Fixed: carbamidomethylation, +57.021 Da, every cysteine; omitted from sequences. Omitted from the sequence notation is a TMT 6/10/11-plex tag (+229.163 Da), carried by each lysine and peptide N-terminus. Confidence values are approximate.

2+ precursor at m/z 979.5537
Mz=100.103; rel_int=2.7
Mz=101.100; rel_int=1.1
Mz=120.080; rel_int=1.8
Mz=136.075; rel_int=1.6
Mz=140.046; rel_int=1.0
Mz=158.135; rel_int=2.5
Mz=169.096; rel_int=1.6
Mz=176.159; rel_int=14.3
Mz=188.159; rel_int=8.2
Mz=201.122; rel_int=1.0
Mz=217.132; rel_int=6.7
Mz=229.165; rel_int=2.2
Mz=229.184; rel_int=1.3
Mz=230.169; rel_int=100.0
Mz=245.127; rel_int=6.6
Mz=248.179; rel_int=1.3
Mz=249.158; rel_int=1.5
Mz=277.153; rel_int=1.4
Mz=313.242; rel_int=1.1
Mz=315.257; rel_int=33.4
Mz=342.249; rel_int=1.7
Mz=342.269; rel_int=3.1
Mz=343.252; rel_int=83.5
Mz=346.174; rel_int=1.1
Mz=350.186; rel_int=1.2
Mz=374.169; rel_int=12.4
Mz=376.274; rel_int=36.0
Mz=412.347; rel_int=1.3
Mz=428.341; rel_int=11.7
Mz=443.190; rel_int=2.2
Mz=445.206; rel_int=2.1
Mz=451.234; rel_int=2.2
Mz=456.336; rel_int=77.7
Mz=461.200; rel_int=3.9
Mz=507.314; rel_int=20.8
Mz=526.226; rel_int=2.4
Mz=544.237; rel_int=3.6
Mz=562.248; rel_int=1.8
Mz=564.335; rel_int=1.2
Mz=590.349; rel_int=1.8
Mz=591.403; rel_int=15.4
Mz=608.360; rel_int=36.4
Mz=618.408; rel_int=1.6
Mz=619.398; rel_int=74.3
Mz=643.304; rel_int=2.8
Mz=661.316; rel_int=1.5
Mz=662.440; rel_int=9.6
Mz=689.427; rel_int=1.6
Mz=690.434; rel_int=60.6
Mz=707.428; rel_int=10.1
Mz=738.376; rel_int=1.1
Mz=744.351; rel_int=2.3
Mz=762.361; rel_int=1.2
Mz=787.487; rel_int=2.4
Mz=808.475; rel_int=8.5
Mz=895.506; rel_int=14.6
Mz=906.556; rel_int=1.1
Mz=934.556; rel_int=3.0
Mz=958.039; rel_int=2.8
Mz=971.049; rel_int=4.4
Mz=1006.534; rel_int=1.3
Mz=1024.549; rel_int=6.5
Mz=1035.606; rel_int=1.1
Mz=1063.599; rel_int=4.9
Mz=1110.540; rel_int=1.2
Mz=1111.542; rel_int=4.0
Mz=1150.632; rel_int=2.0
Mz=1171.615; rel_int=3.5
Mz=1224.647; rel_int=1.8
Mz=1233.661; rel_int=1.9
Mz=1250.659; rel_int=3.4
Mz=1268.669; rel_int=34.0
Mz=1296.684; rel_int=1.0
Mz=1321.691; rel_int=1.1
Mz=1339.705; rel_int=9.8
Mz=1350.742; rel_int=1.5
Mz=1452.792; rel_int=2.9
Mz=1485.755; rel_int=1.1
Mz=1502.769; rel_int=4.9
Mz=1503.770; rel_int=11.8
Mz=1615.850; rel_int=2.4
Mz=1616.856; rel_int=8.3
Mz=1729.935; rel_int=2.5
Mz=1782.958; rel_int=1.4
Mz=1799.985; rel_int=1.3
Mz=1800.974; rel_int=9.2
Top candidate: LLYAPFESTVTMK
P(correct): 0.99
Other possibilities: none
Modified residues: only the fixed ones | Theoretical neutral mass: 1957.1000 Da | Precursor mass error: -3.7 ppm | Intensity explained: 86% | Bond coverage: 12 of 12 | Residues whose order the peaks leave open: none
Peaks accounted for: {"230.17": "whole tag", "343.25": "b1", "456.34": "b2", "619.40": "b3", "690.43": "b4", "608.36": "y3", "376.27": "y1", "1268.67": "y9", "315.26": "a1", "507.31": "y2", "591.40": "a3", "895.51": "y6", "374.17": "int. PFE", "428.34": "a2", "707.43": "y4", "1339.71": "y10", "662.44": "a4", "808.48": "y5", "217.13": "int. PF-CO", "245.13": "int. PF", "1024.55": "y7", "1063.60": "b7", "1502.77": "y11", "461.20": "int. PFES", "1171.62": "y8", "1250.66": "y9-H2O", "934.56": "b6", "787.49": "b5", "1615.85": "y12", "445.21": "int. APFE", "1150.63": "b8", "1233.66": "b9-H2O", "562.25": "int. PFEST", "590.35": "y3-H2O", "120.08": "imm F", "136.08": "imm Y", "169.10": "int. AP", "661.32": "int. PFESTV", "249.16": "int. LY-CO", "1350.74": "b10", "277.15": "int. LY", "1006.53": "y7-H2O", "906.56": "a6", "1035.61": "a7", "1321.69": "y10-H2O", "201.12": "int. TV"}

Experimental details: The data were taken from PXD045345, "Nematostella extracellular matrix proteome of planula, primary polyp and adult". Source species: Nematostella vectensis. Experimental condition: material: decellularized mesoglea (extracellular matrix). Proteins were proteolysed with trypsin. What were the spectra measured on? Q Exactive.